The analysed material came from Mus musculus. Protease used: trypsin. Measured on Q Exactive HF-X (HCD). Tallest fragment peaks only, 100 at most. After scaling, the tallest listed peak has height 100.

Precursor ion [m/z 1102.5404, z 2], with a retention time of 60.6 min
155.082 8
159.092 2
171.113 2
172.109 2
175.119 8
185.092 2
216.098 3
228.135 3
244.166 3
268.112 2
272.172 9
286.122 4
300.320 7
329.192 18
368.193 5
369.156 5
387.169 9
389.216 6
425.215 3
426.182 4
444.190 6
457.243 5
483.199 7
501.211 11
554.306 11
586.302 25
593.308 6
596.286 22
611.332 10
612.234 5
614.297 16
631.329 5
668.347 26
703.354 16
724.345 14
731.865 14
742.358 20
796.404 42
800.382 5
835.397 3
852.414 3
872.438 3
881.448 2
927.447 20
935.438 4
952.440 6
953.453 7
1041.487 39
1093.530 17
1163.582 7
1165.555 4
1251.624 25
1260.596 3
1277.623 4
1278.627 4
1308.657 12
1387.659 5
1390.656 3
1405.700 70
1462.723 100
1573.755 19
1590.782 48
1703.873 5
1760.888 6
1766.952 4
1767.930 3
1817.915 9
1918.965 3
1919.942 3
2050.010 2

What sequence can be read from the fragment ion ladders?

Precursor m/z 1102.5404, charge 2+, neutral mass 2203.066 Da.

y ions read from the C-terminal end; the starting point is water plus a proton (19.018):
y1 175.119: +156.101 = R
y2 272.172: +97.053 = P
y3 329.192: +57.020 = G
y5 554.306: +225.114 = a gap that fits P + Q (order open)
y6 611.332: +57.026 = G
y7 668.347: +57.015 = G
y(n) 796.404: +128.057 = a gap that fits Q, or A + G (order open)
y(n) 927.447: +131.043 = M
y(n) 1041.487: +114.040 = N
y(n) 1251.624: +210.137 = a gap that fits L/I + P (order open)
y(n) 1308.657: +57.033 = G
y(n) 1405.700: +97.043 = P
y(n) 1462.723: +57.023 = G
y(n) 1590.782: +128.059 = Q
y(n) 1703.873: +113.091 = L/I
y(n) 1760.888: +57.015 = G
y(n) 1817.915: +57.027 = G
y(n) 1918.965: +101.050 = T
y(n) 2050.010: +131.045 = M
From the final y ion to the full peptide (MH+): 154.06 = a gap that fits G + P (order open)

Stepping through the b ions from the N-terminus, beginning from a proton (1.007):
b2 155.082: +154.075 = a gap that fits G + P (order open)
b3 286.122: +131.040 = M
b4 387.169: +101.047 = T
b5 444.190: +57.021 = G
b6 501.211: +57.021 = G
b7 614.297: +113.086 = L/I
b8 742.358: +128.061 = Q
b(n) 953.453: +211.095 = a gap that fits N + P (order open)
b(n) 1163.582: +210.129 = a gap that fits L/I + P (order open)
b(n) 1277.623: +114.041 = N

What the steps support is {154.075}MTGGLQGPG{210.129}NM{128.057}GG{225.114}GPR; they leave the rest open. Read L as L or I.

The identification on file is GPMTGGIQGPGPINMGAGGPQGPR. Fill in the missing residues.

154.075 Da is GP, whose residues add up to 154.074.
210.129 Da is PI, whose residues add up to 210.137.
128.057 Da is GA, whose residues add up to 128.059.
225.114 Da is PQ, whose residues add up to 225.111.
Its calculated mass is 2203.063 Da, and the precursor gives 2203.066.

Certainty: confident
Peaks accounted for:
b2 155.082
GI internal 171.113
y1 175.119
TGG internal 216.098
IN internal 228.135
b3-H2O 268.112
y2 272.172
b3 286.122
y3 329.192
b4-H2O 369.156
b4 387.169
b5-H2O 426.182
b5 444.190
b6-H2O 483.199
b6 501.211
y5 554.306
a7 586.302
b7-H2O 596.286
y6 611.332
b7 614.297
y7 668.347
y15 2+ 703.354
b8-H2O 724.345
y16 2+ 731.865
b8 742.358
y9 796.404
y19-NH3 2+ 872.438
y10 927.447
b11-H2O 935.438
b11 953.453
y11 1041.487
p-H2O 2+ 1093.530
b13 1163.582
y13 1251.624
b14-NH3 1260.596
b14 1277.623
b14 isotope 1278.627
y14 1308.657
b15-H2O 1390.656
y15 1405.700
y16 1462.723
y17-NH3 1573.755
y17 1590.782
y18 1703.873
y19 1760.888
y20 1817.915
y21 1918.965
y22 2050.010